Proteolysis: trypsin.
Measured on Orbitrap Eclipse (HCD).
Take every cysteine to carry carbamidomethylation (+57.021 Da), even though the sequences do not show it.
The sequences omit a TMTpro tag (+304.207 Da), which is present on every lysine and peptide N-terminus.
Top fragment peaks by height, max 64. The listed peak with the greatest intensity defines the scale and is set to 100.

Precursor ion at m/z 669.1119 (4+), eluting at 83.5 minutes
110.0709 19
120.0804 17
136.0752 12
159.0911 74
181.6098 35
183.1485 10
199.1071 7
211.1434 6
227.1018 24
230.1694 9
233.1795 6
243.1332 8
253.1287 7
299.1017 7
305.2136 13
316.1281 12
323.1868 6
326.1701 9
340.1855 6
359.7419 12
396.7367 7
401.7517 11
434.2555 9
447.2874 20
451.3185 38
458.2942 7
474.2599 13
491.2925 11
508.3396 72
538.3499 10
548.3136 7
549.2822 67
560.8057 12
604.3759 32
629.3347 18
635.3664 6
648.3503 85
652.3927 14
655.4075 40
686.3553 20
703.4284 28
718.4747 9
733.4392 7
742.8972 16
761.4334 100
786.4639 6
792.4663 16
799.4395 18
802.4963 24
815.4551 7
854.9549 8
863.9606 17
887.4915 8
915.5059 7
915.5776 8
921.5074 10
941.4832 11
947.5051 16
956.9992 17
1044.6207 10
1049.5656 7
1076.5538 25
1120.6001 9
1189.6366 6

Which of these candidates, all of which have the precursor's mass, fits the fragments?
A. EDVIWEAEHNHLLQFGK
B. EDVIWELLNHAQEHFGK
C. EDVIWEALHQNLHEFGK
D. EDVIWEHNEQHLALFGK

B

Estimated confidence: 0.99
Fragment assignments:
imm H	110.0709
imm F	120.0804
imm W	159.0911
internal EL	243.1332
tag ion	305.2136
internal WE	316.1281
y(4)++	396.7367
b(1)	434.2555
y(1)	451.3185
y(2)	508.3396
b(2)	549.2822
y(7)++	560.8057
y(8)++	629.3347
b(3)	648.3503
y(3)	655.4075
y(9)++	686.3553
a(4)	733.4392
y(10)++	742.8972
b(4)	761.4334
y(4)	792.4663
y(11)++	799.4395
y(12)-H2O++	854.9549
y(12)++	863.9606
y(5)	921.5074
b(13)++	941.4832
b(5)	947.5051
y(13)++	956.9992
y(6)	1049.5656
b(6)	1076.5538
y(7)	1120.6001
b(7)	1189.6366